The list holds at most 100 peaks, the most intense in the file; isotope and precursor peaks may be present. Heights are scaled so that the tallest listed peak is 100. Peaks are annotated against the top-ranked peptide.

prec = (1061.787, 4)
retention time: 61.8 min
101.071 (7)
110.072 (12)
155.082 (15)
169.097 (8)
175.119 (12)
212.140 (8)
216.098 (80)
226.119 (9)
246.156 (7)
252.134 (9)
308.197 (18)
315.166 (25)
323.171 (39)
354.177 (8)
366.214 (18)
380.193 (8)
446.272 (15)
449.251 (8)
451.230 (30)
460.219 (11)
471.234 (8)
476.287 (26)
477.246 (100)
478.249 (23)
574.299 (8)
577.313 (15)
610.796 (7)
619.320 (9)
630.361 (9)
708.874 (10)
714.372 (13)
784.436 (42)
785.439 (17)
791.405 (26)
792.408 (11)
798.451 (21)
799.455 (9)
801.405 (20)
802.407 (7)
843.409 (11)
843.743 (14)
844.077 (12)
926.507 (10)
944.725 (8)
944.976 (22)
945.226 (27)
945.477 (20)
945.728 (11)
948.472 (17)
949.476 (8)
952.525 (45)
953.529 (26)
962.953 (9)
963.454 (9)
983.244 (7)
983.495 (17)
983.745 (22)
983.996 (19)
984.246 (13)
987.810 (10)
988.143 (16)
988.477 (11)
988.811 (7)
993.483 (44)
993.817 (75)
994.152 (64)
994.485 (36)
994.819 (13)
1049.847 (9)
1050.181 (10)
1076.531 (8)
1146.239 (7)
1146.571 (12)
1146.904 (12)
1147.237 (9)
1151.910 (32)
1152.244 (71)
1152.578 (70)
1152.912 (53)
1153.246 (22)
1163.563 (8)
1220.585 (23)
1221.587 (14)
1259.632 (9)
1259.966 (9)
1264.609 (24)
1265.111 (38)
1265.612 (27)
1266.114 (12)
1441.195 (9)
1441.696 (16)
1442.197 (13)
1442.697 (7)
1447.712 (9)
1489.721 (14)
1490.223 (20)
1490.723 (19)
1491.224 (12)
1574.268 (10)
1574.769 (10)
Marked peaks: 101.071 -> imm. Q | 110.072 -> imm. H | 155.082 -> PG internal | 169.097 -> PA internal | 175.119 -> y(1) | 216.098 -> b(2) | 226.119 -> PQ internal | 246.156 -> y(2) | 252.134 -> PGP internal | 308.197 -> PPL internal | 315.166 -> b(3) | 323.171 -> PPQ internal | 354.177 -> PQQ internal | 380.193 -> GPPQ internal | 446.272 -> y(4) | 451.230 -> b(5)-H2O | 476.287 -> PPLPA internal | 477.246 -> PGPPQ internal | 478.249 -> PGPPQ internal+i | 574.299 -> PGPPQP internal | 577.313 -> y(5) | 610.796 -> y(11)²⁺ | 619.320 -> PAPPQQ internal | 630.361 -> PPQPPL internal | 714.372 -> y(6) | 791.405 -> b(8) | 792.408 -> b(8)+i | 801.405 -> y(7) | 802.407 -> y(7)+i | 843.409 -> y(23)³⁺ | 843.743 -> y(23)³⁺+i | 844.077 -> y(23)³⁺+2i | 948.472 -> y(8) | 949.476 -> y(8)+i | 962.953 -> y(17)²⁺ | 963.454 -> y(17)²⁺+i | 983.244 -> y(37)⁴⁺ | 983.495 -> y(37)⁴⁺+i | 983.745 -> y(37)⁴⁺+2i | 983.996 -> y(37)⁴⁺+3i | 993.483 -> y(27)³⁺ | 993.817 -> y(27)³⁺+i | 994.152 -> y(27)³⁺+2i | 994.485 -> y(27)³⁺+3i | 1076.531 -> y(9) | 1151.910 -> y(32)³⁺ | 1152.244 -> y(32)³⁺+i | 1152.578 -> y(32)³⁺+2i | 1152.912 -> y(32)³⁺+3i | 1163.563 -> y(10) | 1220.585 -> y(11) | 1221.587 -> y(11)+i | 1264.609 -> y(23)²⁺ | 1265.111 -> y(23)²⁺+i | 1265.612 -> y(23)²⁺+2i | 1266.114 -> y(23)²⁺+3i | 1441.195 -> y(26)²⁺ | 1441.696 -> y(26)²⁺+i | 1442.197 -> y(26)²⁺+2i | 1442.697 -> y(26)²⁺+3i | 1447.712 -> y(13) | 1489.721 -> y(27)²⁺ | 1490.223 -> y(27)²⁺+i | 1490.723 -> y(27)²⁺+2i | 1491.224 -> y(27)²⁺+3i
Proposed sequence: SQVPGPPQPPLPAPPQQPAANHIFSQDNLGSQFSHMSLAR
Estimated confidence: 0.99
Next best: n/a
Modified residues: none; Molecular formula: C188H287N55O56S; Calculated monoisotopic mass: 4243.1021 Da; Protein: R3H domain-containing protein 1 (R3HDM1, Q15032); Protein positions: 516-555; Protein's organism: Homo sapiens; Precursor neutral mass: 4243.119 Da; Order not fixed by the main ion series: S1-Q2, P4-Q8, P9-A13, P15-Q17, P18-I23, F24-D27, N28-L29, S37-L38

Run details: Sample species: Homo sapiens. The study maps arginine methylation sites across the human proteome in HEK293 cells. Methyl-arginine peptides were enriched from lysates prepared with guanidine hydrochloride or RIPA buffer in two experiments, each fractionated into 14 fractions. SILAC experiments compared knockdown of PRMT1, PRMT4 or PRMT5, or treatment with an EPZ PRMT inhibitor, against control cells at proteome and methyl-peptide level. The sample: strain: HEK293; material: cells; fraction: 04. Peptides were generated by digestion with trypsin. Fragmentation | HCD.